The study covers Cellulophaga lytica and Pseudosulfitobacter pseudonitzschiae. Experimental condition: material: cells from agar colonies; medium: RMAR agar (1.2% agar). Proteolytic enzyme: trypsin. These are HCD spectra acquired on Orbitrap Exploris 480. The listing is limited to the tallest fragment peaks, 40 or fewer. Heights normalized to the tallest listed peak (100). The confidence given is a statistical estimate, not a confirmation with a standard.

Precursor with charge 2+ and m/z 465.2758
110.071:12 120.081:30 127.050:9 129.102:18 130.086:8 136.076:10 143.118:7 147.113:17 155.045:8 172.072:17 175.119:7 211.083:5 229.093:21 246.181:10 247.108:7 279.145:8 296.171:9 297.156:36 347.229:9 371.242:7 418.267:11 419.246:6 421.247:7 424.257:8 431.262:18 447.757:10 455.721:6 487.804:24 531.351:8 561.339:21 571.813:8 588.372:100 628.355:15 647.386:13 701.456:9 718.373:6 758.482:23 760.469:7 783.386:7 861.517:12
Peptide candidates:
1) GNGIGLATVK | near certain
PTMs: none | Molecular formula: C40H72N12O13 | Precursor error: +3.1 ppm | Matched intensity: 46% | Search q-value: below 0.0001 | Source protein: histidine kinase (Celly_1787, F0RBX6) | Protein positions: 363-372 | Precursor neutral mass: 928.537 Da
Ions assigned:
* 129.102 = y1-H2O+
* 130.086 = y1-NH3+
* 147.113 = y1+
* 155.045 = b2-NH3+
* 172.072 = b2+
* 211.083 = b3-H2O+
* 229.093 = b3+
* 246.181 = y2+
* 347.229 = y3+
* 418.267 = y4+
* 531.351 = y5+
* 588.372 = y6+
* 701.456 = y7+
* 758.482 = y8+